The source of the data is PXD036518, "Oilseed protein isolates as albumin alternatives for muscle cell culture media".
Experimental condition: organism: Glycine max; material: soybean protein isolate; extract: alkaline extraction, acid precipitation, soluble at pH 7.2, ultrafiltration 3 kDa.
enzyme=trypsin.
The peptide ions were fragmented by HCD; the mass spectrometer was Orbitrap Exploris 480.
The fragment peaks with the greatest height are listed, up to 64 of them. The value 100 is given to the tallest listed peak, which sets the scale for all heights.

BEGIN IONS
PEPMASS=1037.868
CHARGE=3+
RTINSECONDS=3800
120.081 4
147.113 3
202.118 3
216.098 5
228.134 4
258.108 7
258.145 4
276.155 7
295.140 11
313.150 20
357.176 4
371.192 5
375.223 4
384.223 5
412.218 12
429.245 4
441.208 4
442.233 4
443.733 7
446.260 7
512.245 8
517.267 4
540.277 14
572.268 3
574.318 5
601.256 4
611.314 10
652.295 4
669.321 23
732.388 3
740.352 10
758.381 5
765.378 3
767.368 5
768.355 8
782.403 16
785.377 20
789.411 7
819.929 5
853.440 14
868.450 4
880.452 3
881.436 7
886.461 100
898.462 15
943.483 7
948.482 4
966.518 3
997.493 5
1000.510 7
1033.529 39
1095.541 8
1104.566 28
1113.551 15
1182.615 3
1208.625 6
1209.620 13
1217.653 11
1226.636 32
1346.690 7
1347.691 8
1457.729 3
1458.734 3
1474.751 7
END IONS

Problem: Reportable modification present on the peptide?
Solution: None.

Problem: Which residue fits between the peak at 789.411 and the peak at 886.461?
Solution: Gap of 97.050 observed, consistent with residue mass 97.053 for proline (P).

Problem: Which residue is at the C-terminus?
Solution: K = lysine.

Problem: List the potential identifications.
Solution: LAGSQDNVISQIPSQVQELAFPGSAQAVEK
ID confidence: 99%
Other possibilities: none close

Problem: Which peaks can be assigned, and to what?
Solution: y9 886.461 | y10 1033.529 | b12 1226.636 | y11 1104.566 | internal PSQVQE 669.321 | internal PSQ 313.150 | b8 785.377 | b9 898.462 | b11 1113.551 | internal PSQVQ 540.277 | b12-NH3 1209.620 | internal PSQV 412.218 | internal PSQ-H2O 295.140 | y12 1217.653 | b8-NH3 768.355 | y13 13C 1347.691 | internal PGSAQA 512.245 | b11-H2O 1095.541 | y14 1474.751 | y9²⁺ 443.733 | y8 789.411 | y13 1346.690 | y18²⁺ 943.483 | internal QE 258.108 | b9-NH3 881.436 | y2 276.155 | y4 446.260 | b12-H2O 1208.625 | b8-H2O 767.368 | y5 574.318 | internal SQ 216.098 | internal QEL 371.192 | y9-H2O 868.450 | y3 375.223 | internal VQE 357.176 | internal PGSAQ 441.208 | F immonium 120.081 | internal QV 228.134 | y10²⁺ 517.267 | y2-H2O 258.145 | y1 147.113 | y7 732.388 | y14-NH3 13C 1458.734 | b6 572.268 | y14-NH3 1457.729 | b9-H2O 880.452

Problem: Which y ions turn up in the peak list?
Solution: y1, y2, y3, y4, y5, y7, y8, y9, y10, y11, y12, y13, y14 and y18.

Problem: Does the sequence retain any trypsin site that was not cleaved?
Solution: None present.

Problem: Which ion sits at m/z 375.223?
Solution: The ion at m/z 375.223 is y3, corresponding to the last 3 residues (VEK), charge 1+.

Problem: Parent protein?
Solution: Beta-conglycinin alpha subunit 1 (CG-3, P0DO16, Glycine max), residues 539 to 568; the same sequence is also encoded elsewhere (other genes: 5).